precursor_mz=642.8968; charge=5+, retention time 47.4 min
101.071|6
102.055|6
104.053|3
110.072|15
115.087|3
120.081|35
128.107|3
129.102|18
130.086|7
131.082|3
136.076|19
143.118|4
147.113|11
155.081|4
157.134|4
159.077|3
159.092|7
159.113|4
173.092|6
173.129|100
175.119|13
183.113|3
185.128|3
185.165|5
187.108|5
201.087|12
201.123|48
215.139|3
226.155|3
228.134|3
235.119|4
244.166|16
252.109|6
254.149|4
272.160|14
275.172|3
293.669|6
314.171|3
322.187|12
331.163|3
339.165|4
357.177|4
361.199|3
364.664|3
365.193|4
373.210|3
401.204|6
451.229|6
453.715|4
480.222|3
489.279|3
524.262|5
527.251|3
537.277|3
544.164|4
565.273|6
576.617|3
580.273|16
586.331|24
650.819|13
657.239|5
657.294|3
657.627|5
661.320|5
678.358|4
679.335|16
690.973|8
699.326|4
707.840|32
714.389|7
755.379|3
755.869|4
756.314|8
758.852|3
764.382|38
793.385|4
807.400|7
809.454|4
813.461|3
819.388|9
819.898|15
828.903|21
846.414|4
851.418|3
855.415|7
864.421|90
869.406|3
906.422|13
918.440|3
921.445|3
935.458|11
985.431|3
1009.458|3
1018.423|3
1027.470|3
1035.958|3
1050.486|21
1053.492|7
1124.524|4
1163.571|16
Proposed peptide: C[+119.0041]SPHLVLSALTSDNHGATYAFSGTHYWR - highly likely, 85%; or other - less likely, 15%
Mods: cysteinylation on C1
Chemical formula: C141H204N40O43S2
Mass error: +0.9 ppm
Share of listed intensity explained: 23%
Source protein: Hemopexin (HPX, P02790)
Neutral mass: 3209.448 Da
Residues the ladder does not order: C1-P3, L5-V6, S8-A9, S12-H15, G16-Y19, G23-T24
Explained peaks: Imm-H at 110.07 | Imm-F at 120.08 | Imm-Y at 136.08 | Imm-W at 159.09 | y1 at 175.12 | int. LSA-H2O at 254.15 | int. LSA at 272.16 | y4^2 at 331.16 | y2 at 361.20 | int. SALT at 373.21 | y7^2 at 453.72 | y3 at 524.26 | y8^2 at 527.25 | b4 at 544.16 | y17^3 at 657.29 | y17^3+i at 657.63 | y4 at 661.32 | y18^3 at 690.97 | b6 at 756.31 | y13^2 at 758.85 | y6 at 819.39 | b7 at 869.41 | y7 at 906.42 | y25^3 at 935.46 | y17^2 at 985.43 | b9-H2O at 1009.46 | b9 at 1027.47 | y18^2 at 1035.96 | y8 at 1053.49 | y9 at 1124.52

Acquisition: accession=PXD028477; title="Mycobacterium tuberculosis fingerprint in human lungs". Organisms in this study: Homo sapiens and Mycobacterium tuberculosis H37Rv. Recorded for this sample: material: exhaled breath condensate; extract: total protein, trypsin digest. Digestion: trypsin. MS used: Q Exactive HF-X.